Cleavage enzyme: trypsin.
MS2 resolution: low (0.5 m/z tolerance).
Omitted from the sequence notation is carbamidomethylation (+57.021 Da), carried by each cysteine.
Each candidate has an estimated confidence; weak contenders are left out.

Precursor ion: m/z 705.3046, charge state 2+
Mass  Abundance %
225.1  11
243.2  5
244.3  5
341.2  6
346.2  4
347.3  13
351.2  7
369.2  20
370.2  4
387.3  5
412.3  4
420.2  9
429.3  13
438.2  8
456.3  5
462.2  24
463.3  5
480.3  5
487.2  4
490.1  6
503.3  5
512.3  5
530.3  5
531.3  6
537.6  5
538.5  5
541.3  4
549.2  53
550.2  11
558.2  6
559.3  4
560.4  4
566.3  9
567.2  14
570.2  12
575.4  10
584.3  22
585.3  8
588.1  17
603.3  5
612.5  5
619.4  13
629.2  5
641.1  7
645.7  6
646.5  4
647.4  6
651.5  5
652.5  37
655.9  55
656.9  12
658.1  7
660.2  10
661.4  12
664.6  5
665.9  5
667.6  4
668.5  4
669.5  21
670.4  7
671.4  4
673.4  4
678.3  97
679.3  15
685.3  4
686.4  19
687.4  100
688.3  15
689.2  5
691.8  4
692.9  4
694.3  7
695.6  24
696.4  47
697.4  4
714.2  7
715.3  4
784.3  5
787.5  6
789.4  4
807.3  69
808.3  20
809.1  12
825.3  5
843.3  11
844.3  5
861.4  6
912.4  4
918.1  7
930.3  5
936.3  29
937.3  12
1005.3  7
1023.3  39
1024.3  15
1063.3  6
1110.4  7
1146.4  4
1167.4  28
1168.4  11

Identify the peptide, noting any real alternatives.
ELGSSEEESDTAR [secure]

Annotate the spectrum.
678.3 y6; 807.3 y7; 549.2 y5; 696.4 parent-H2O²⁺; 1023.3 y9; 936.3 y8; 1167.4 y11; 462.2 y4; 584.3 y11²⁺; 369.2 b4-H2O; 808.3 y7+i; 679.3 y6+i; 1024.3 y9+i; 347.3 y3; 937.3 y8+i; 225.1 b2-H2O; 1168.4 y11+i; 843.3 b8-H2O; 550.2 y5+i; 1110.4 y10; 714.2 b7-H2O; 1005.3 y9-H2O; 531.3 y5-H2O; 861.4 b8; 1063.3 b10; 844.3 b8-H2O+i; 603.3 b6; 463.3 y4+i; 387.3 b4; 930.3 b9-H2O; 1146.4 b11-H2O; 715.3 b7-H2O+i; 370.2 b4-H2O+i; 789.4 y7-H2O

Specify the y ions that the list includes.
y3, y4, y5, y6, y7, y8, y9, y10 and y11.

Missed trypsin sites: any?
No.